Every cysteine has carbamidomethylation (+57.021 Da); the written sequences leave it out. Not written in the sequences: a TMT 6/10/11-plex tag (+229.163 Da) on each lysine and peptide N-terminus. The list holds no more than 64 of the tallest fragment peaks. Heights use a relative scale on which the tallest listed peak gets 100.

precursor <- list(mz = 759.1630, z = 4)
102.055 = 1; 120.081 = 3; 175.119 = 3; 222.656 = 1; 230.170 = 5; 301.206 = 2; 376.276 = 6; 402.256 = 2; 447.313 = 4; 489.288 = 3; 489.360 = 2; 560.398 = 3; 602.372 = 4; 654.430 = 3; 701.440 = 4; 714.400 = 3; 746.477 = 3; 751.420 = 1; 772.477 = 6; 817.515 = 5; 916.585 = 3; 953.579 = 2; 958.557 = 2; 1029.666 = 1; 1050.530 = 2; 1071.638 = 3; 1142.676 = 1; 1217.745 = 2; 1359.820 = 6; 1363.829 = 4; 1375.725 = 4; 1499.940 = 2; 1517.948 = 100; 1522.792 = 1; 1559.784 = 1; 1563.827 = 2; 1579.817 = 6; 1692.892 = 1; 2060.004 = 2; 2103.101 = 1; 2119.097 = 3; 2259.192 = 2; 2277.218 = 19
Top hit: LSEVLYDTTQVTLTYEESSGVIK
Certainty: 0.60
Measured neutral mass: 3032.623 Da
Assignments:
102.055 = 1 Imm-E; 120.081 = 3 none; 175.119 = 3 none; 222.656 = 1 none; 230.170 = 5 none; 301.206 = 2 none; 376.276 = 6 y_1; 402.256 = 2 none; 447.313 = 4 none; 489.288 = 3 none; 489.360 = 2 y_2; 560.398 = 3 none; 602.372 = 4 none; 654.430 = 3 none; 701.440 = 4 none; 714.400 = 3 none; 746.477 = 3 none; 751.420 = 1 none; 772.477 = 6 none; 817.515 = 5 none; 916.585 = 3 none; 953.579 = 2 none; 958.557 = 2 none; 1029.666 = 1 none; 1050.530 = 2 y_17^2; 1071.638 = 3 none; 1142.676 = 1 none; 1217.745 = 2 none; 1359.820 = 6 none; 1363.829 = 4 none; 1375.725 = 4 none; 1499.940 = 2 none; 1517.948 = 100 none; 1522.792 = 1 none; 1559.784 = 1 none; 1563.827 = 2 none; 1579.817 = 6 b_12; 1692.892 = 1 b_13; 2060.004 = 2 none; 2103.101 = 1 none; 2119.097 = 3 none; 2259.192 = 2 none; 2277.218 = 19 none

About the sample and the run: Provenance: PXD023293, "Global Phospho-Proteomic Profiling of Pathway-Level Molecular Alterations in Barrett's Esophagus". The sample was obtained from Homo sapiens. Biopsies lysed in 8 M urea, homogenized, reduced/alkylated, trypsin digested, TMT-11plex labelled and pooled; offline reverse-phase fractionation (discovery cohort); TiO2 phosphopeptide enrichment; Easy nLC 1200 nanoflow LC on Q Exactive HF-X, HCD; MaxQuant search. The sample: material: esophageal biopsy; multiplexed: Barrett's esophagus, paired adjacent normal and non-Barrett's control biopsies. The protease here was trypsin. MS used: Q Exactive HF-X. Where isotope peaks gave a fragment's charge, it was converted to its singly charged m/z.